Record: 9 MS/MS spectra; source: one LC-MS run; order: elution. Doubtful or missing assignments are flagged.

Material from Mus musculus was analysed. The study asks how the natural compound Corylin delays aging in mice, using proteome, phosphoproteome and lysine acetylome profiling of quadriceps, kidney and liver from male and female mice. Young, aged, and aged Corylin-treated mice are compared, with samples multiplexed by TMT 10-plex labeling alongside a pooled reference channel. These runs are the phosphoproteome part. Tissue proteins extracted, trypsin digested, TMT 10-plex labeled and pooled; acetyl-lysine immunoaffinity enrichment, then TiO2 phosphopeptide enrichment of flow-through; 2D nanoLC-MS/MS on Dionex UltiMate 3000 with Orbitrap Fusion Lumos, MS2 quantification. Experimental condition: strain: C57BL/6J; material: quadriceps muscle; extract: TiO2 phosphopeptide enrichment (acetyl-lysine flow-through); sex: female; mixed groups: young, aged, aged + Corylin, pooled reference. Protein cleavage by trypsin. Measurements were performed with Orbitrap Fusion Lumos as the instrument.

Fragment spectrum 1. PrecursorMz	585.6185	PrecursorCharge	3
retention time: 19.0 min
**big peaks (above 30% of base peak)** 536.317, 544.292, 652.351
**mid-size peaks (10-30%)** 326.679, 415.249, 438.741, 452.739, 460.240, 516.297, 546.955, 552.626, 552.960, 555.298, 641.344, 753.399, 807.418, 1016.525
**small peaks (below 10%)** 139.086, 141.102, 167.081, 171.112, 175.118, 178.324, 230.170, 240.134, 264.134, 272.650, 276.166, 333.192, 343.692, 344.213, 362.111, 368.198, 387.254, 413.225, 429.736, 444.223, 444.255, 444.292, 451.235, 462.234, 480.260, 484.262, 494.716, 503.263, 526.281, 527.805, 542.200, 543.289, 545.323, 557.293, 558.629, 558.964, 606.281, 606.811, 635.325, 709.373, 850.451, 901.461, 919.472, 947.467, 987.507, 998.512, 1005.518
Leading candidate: [TMT6plex]-NAEPPS[Phospho]PTPAAHTR
Match confidence: 0.99
Mass error: -0.8 ppm | Share of listed intensity explained: 67% | Organism: Mus musculus
Fragment annotation:
m/z 175.118: y1 +R
m/z 276.166: y2 +T
m/z 413.225: y3 +H
m/z 484.262: y4 +A
m/z 555.298: y5 +A
m/z 652.351: y6 +P
m/z 326.679: y6²⁺
m/z 753.399: y7 +T
m/z 850.451: y8 +P
m/z 606.281: y11²⁺ +PPS[Phospho]
m/z 344.213: b1 +[TMT6plex]-N
m/z 415.249: b2 +A
m/z 544.292: b3 +E
m/z 641.344: b4 +P
m/z 635.325: y6-NH3
m/z 368.198: y7-H2O²⁺
m/z 919.472: y9-H3PO4
m/z 460.240: y9-H3PO4²⁺
m/z 1016.525: y10-H3PO4
m/z 557.293: y11-H3PO4²⁺
m/z 526.281: b3-H2O
m/z 807.418: b6-H3PO4
m/z 1005.518: b8-H3PO4
m/z 387.254: a2
m/z 516.297: a3
m/z 552.960: precursor-H3PO4³⁺
m/z 240.134: int(PAA)
m/z 362.111: int(PPS[Phospho])
m/z 230.170: intact tag

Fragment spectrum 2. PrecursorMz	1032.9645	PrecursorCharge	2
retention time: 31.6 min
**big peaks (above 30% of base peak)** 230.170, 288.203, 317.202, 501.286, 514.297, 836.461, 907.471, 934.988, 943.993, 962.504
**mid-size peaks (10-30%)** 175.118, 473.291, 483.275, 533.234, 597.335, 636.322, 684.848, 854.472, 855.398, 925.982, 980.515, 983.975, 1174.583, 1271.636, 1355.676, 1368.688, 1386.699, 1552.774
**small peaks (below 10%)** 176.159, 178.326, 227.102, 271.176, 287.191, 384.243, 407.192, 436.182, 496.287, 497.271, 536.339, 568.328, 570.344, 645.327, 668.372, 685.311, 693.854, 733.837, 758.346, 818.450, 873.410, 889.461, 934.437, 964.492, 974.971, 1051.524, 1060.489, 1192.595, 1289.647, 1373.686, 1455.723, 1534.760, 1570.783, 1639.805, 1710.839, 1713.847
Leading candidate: [TMT6plex]-SPS[Phospho]PPPDGSPAAT[Phospho]PEIR
Match confidence: 0.75
Next best: [TMT6plex]-SPSPPPDGS[Phospho]PAAT[Phospho]PEIR (0.20)
Organism: Mus musculus
Fragment annotation, taking the likeliest candidate:
m/z 175.118: y1 +R
m/z 288.203: y2 +I
m/z 514.297: y4 +PE
m/z 934.437: y8
m/z 317.202: b1 +[TMT6plex]-S
m/z 271.176: y2-NH3
m/z 496.287: y4-H2O
m/z 497.271: y4-NH3
m/z 597.335: y5-H3PO4
m/z 668.372: y6-H3PO4
m/z 836.461: y8-H3PO4
m/z 980.515: y10-H3PO4
m/z 1060.489: y10-H2O
m/z 1192.595: y12-H3PO4
m/z 1289.647: y13-H3PO4
m/z 645.327: y13-H3PO4²⁺
m/z 685.311: y13-H2O²⁺
m/z 1386.699: y14-H3PO4
m/z 693.854: y14-H3PO4²⁺
m/z 733.837: y14-H2O²⁺
m/z 483.275: b3-H3PO4
m/z 889.461: b7-H3PO4
m/z 983.975: precursor-H3PO4²⁺
m/z 227.102: int(PE)
m/z 407.192: int(PPPD)
m/z 230.170: intact tag

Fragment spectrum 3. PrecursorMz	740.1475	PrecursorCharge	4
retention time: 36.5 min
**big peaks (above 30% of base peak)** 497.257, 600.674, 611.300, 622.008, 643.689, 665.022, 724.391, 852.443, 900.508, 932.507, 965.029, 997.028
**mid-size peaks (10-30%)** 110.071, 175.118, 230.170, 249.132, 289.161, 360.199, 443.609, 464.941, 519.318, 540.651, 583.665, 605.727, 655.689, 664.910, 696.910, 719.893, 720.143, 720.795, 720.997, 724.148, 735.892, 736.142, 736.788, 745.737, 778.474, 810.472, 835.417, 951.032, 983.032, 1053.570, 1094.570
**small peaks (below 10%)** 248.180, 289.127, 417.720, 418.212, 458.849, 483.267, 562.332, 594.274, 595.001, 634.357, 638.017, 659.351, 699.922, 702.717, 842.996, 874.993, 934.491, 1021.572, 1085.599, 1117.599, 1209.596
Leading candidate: [TMT6plex]-K[TMT6plex]K[TMT6plex]MEGDLNEMEIQLNHANR
Match confidence: 0.90
Mass error: -7.5 ppm | Share of listed intensity explained: 53%
Fragment annotation:
m/z 175.118: y1 +R
m/z 289.161: y2 +N
m/z 360.199: y3 +A
m/z 497.257: y4 +H
m/z 249.132: y4²⁺
m/z 611.300: y5 +N
m/z 724.391: y6 +L
m/z 852.443: y7 +Q
m/z 483.267: y8²⁺ +I
m/z 1094.570: y9 +E
m/z 932.507: b10²⁺
m/z 622.008: b10³⁺
m/z 997.028: b11²⁺ +E
m/z 665.022: b11³⁺
m/z 1053.570: b12²⁺ +I
m/z 702.717: b12³⁺
m/z 1117.599: b13²⁺ +Q
m/z 594.274: y5-NH3
m/z 835.417: y7-NH3
m/z 418.212: y7-NH3²⁺
m/z 735.892: precursor-NH3⁴⁺
m/z 110.071: immonium H
m/z 230.170: intact tag
m/z 736.142: precursor-NH3⁴⁺ isotope

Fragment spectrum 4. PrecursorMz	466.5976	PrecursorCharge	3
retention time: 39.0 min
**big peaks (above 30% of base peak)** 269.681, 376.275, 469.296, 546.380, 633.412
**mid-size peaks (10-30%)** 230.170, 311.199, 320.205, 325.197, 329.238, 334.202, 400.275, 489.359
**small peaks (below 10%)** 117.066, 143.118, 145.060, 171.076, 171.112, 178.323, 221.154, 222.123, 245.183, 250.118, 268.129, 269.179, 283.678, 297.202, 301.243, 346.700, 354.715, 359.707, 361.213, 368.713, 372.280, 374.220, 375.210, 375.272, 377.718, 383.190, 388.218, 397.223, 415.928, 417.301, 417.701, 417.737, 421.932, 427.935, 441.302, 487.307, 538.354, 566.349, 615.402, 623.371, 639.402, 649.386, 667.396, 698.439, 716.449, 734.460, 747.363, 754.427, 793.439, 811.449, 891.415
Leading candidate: [TMT6plex]-VAS[Phospho]PTSGLK[TMT6plex]
Match confidence: 0.99
Mass error: -1.6 ppm | Share of listed intensity explained: 50% | Organism: Mus musculus
Fragment annotation:
m/z 376.275: y1 +K[TMT6plex]
m/z 489.359: y2 +L
m/z 245.183: y2²⁺
m/z 546.380: y3 +G
m/z 633.412: y4 +S
m/z 734.460: y5 +T
m/z 329.238: b1 +[TMT6plex]-V
m/z 400.275: b2 +A
m/z 615.402: y4-H2O
m/z 716.449: y5-H2O
m/z 469.296: b3-H3PO4
m/z 566.349: b4-H3PO4
m/z 667.396: b5-H3PO4
m/z 747.363: b5-H2O
m/z 754.427: b6-H3PO4
m/z 811.449: b7-H3PO4
m/z 891.415: b7-H2O
m/z 301.243: a1
m/z 372.280: a2
m/z 117.066: int(SG-CO)
m/z 143.118: int(GL-CO)
m/z 145.060: int(SG)
m/z 171.112: int(GL)
m/z 230.170: intact tag

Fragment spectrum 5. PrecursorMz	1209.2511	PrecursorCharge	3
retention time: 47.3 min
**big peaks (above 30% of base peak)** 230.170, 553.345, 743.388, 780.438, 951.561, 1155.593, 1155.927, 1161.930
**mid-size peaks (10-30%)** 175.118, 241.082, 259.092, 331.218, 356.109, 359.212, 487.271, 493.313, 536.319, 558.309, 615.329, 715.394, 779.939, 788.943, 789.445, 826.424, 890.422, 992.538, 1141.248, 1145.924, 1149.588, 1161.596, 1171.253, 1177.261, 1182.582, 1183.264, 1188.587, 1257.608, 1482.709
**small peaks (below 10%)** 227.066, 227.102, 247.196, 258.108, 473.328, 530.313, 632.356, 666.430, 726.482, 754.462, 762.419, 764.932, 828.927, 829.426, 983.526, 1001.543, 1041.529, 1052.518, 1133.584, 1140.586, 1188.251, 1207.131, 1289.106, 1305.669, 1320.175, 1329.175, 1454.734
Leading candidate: [TMT6plex]-EQAGQM[Oxidation]PETAAGEPTPEPPRTSS[Phospho]PTSLPPLAR
Match confidence: 0.75
Next best: [TMT6plex]-EQAGQM[Oxidation]PETAAGEPTPEPPRTS[Phospho]SPTSLPPLAR (0.10); [TMT6plex]-EQAGQM[Oxidation]PETAAGEPTPEPPRT[Phospho]SSPTSLPPLAR (0.05)
Organism: Mus musculus
Fragment annotation, taking the likeliest candidate:
m/z 175.118: y1 +R
m/z 553.345: y5
m/z 666.430: y6 +L
m/z 951.561: y9 +PTS
m/z 828.927: y15²⁺
m/z 359.212: b1 +[TMT6plex]-E
m/z 487.271: b2 +Q
m/z 558.309: b3 +A
m/z 615.329: b4 +G
m/z 743.388: b5 +Q
m/z 890.422: b6 +M[Oxidation]
m/z 536.319: y5-NH3
m/z 779.939: y15-H3PO4²⁺
m/z 826.424: b6-CH4SO
m/z 1052.518: b8-CH4SO
m/z 1289.106: b23-H3PO4²⁺
m/z 331.218: a1
m/z 530.313: a3
m/z 715.394: a5
m/z 258.108: int(AGE)
m/z 230.170: intact tag
m/z 780.438: y15-H3PO4²⁺ isotope
m/z 829.426: y15²⁺ isotope

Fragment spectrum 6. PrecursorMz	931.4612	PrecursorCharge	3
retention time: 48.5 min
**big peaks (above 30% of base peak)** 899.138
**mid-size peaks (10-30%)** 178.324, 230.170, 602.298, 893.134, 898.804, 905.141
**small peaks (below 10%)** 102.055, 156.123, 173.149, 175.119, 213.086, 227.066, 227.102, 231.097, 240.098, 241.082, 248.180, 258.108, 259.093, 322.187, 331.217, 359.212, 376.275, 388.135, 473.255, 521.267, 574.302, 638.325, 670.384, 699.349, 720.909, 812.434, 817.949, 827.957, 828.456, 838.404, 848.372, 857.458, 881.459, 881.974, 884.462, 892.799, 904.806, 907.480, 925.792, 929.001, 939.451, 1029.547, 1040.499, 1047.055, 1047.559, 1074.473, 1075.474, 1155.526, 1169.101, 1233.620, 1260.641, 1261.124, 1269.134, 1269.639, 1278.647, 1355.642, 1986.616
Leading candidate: [TMT6plex]-ENEPLS[Phospho]TK[TMT6plex]TVDTTAEQTSFR
Match confidence: 0.98
Mass error: -2.3 ppm | Share of listed intensity explained: 37% | Organism: Mus musculus
Fragment annotation:
m/z 175.119: y1 +R
m/z 322.187: y2 +F
m/z 638.325: y5 +QTS
m/z 838.404: y7 +AE
m/z 939.451: y8 +T
m/z 1040.499: y9 +T
m/z 1155.526: y10 +D
m/z 1355.642: y12 +TV
m/z 907.480: y14²⁺ +TK[TMT6plex]
m/z 359.212: b1 +[TMT6plex]-E
m/z 473.255: b2 +N
m/z 602.298: b3 +E
m/z 699.349: b4 +P
m/z 812.434: b5 +L
m/z 1047.055: y17-H3PO4²⁺
m/z 881.459: b6-H3PO4
m/z 670.384: b8-H3PO4²⁺
m/z 720.909: b9-H3PO4²⁺
m/z 827.957: b11-H3PO4²⁺
m/z 929.001: b13-H3PO4²⁺
m/z 1260.641: b19-H3PO4²⁺
m/z 331.217: a1
m/z 574.302: a3
m/z 898.804: precursor-H3PO4³⁺
m/z 925.792: precursor-NH3³⁺
m/z 102.055: immonium E
m/z 230.170: intact tag
m/z 828.456: b11-H3PO4²⁺ isotope

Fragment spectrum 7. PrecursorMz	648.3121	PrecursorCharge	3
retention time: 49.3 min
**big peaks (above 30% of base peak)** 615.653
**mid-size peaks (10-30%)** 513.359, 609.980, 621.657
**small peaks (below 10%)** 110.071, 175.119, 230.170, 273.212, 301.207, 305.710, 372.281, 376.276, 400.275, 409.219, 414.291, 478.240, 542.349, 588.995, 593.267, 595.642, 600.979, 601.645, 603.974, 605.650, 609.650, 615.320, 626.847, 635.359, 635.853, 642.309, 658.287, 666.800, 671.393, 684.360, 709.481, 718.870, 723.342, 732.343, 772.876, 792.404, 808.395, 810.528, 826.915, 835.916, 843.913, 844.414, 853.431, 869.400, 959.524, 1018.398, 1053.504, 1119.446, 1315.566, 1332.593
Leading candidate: [TMT6plex]-AVLPVTC[Methylthio]HRDS[Phospho]FSR
Match confidence: 0.99
Mass error: -0.6 ppm | Share of listed intensity explained: 67% | Organism: Mus musculus
Fragment annotation:
m/z 175.119: y1 +R
m/z 409.219: y3 +FS
m/z 301.207: b1 +[TMT6plex]-A
m/z 400.275: b2 +V
m/z 513.359: b3 +L
m/z 709.481: b5 +PV
m/z 810.528: b6 +T
m/z 959.524: b7 +C[Methylthio]
m/z 626.847: b9²⁺ +HR
m/z 684.360: b10²⁺ +D
m/z 478.240: y4-H3PO4
m/z 593.267: y5-H3PO4
m/z 1332.593: y11-H3PO4
m/z 666.800: y11-H3PO4²⁺
m/z 723.342: y12-H3PO4²⁺
m/z 772.876: y13-H3PO4²⁺
m/z 718.870: b11-H3PO4²⁺
m/z 792.404: b12-H3PO4²⁺
m/z 835.916: b13-H3PO4²⁺
m/z 273.212: a1
m/z 372.281: a2
m/z 615.653: precursor-H3PO4³⁺
m/z 642.309: precursor-H2O³⁺
m/z 110.071: immonium H
m/z 230.170: intact tag

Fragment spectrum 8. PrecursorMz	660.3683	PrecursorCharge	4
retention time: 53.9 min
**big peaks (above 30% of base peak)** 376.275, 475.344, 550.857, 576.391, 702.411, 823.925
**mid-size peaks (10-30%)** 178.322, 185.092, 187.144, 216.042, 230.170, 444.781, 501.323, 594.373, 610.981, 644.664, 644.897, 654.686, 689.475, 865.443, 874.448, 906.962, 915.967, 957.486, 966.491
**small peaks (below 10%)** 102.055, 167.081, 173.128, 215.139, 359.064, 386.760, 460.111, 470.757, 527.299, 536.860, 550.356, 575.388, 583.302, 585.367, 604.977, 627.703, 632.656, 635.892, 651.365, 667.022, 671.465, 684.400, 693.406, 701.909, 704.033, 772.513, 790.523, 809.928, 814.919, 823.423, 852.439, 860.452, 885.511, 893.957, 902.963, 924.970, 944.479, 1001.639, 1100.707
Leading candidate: [TMT6plex]-AK[TMT6plex]TEIVSTDY[Phospho]TTTLTVK[TMT6plex]
Match confidence: 0.80
Next best: [TMT6plex]-AK[TMT6plex]TEIVS[Phospho]TDYTTTLTVK[TMT6plex] (0.10); [TMT6plex]-AK[TMT6plex]TEIVST[Phospho]DYTTTLTVK[TMT6plex] (0.05)
Organism: Mus musculus
Fragment annotation, taking the likeliest candidate:
m/z 376.275: y1 +K[TMT6plex]
m/z 475.344: y2 +V
m/z 576.391: y3 +T
m/z 689.475: y4 +L
m/z 790.523: y5 +T
m/z 444.781: b4²⁺
m/z 1001.639: b5 +I
m/z 501.323: b5²⁺
m/z 1100.707: b6 +V
m/z 550.857: b6²⁺
m/z 594.373: b7²⁺ +S
m/z 644.897: b8²⁺ +T
m/z 702.411: b9²⁺ +D
m/z 823.925: b10²⁺ +Y[Phospho]
m/z 874.448: b11²⁺ +T
m/z 924.970: b12²⁺ +T
m/z 671.465: y4-H2O
m/z 772.513: y5-H2O
m/z 386.760: y5-H2O²⁺
m/z 585.367: b7-H2O²⁺
m/z 635.892: b8-H2O²⁺
m/z 693.406: b9-H2O²⁺
m/z 814.919: b10-H2O²⁺
m/z 865.443: b11-H2O²⁺
m/z 915.967: b12-H2O²⁺
m/z 966.491: b13-H2O²⁺
m/z 187.144: int(TL-CO)
m/z 215.139: int(TL)
m/z 359.064: int(DY[Phospho])
m/z 460.111: int(TDY[Phospho])
m/z 102.055: immonium E
m/z 216.042: immonium Y(ph)
m/z 230.170: intact tag

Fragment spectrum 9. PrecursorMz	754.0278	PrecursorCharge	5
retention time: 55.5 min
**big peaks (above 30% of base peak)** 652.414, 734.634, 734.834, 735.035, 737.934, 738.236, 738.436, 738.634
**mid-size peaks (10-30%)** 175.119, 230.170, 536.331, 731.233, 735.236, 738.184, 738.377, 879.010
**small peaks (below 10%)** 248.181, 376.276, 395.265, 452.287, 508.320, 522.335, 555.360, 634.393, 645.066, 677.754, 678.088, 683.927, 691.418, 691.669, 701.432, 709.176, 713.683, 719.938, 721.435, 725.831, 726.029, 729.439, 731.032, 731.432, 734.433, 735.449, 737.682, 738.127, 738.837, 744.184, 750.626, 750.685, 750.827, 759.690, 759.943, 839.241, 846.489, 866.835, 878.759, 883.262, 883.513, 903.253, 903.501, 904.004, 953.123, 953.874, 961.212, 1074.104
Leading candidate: [TMT6plex]-K[TMT6plex]TTGGPAPVVRPAIAGVATTTSLRADS[Phospho]PPAVIR
Match confidence: 0.85
Mass error: -1.2 ppm | Share of listed intensity explained: 21% | Organism: Mus musculus
Fragment annotation:
m/z 175.119: y1 +R
m/z 555.360: y5
m/z 652.414: y6 +P
m/z 395.265: b3²⁺ +[TMT6plex]-K[TMT6plex]TT
m/z 452.287: b5²⁺ +GG
m/z 536.331: b7²⁺ +PA
m/z 634.393: b9²⁺ +PV
m/z 683.927: b10²⁺ +V
m/z 508.320: b11³⁺ +R
m/z 677.754: b17³⁺
m/z 701.432: b18³⁺ +A
m/z 721.435: y7-H3PO4
m/z 734.433: precursor-H3PO4⁵⁺
m/z 750.626: precursor-NH3⁵⁺
m/z 230.170: intact tag
m/z 678.088: b17³⁺ isotope
m/z 750.827: precursor-NH3⁵⁺ isotope